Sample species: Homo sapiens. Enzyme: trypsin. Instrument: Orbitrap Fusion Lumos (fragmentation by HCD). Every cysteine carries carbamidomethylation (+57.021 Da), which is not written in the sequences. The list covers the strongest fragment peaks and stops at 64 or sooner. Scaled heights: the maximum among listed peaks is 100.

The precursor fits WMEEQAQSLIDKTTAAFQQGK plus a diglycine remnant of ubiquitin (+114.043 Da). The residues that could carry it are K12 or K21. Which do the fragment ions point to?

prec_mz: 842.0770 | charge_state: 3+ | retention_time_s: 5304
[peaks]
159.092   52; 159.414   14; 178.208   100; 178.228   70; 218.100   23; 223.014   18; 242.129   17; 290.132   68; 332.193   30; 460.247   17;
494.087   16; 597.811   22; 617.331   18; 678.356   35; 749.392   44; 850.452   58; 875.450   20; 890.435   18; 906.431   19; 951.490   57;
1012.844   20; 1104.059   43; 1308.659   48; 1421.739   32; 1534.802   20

K12 bears the modification, and the peptide is WMEEQAQSLIDK[GG]TTAAFQQGK. y7 at 749.392, y8 at 850.452 and y9 at 951.490: consistent with K12, not with K21.

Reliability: very high, 99%
Peaks accounted for:
159.092  immonium W
290.132  a2
332.193  y3
460.247  y4
678.356  y6
749.392  y7
850.452  y8
875.450  y15^2
951.490  y9
1104.059  y19^2
1308.659  y11
1421.739  y12
1534.802  y13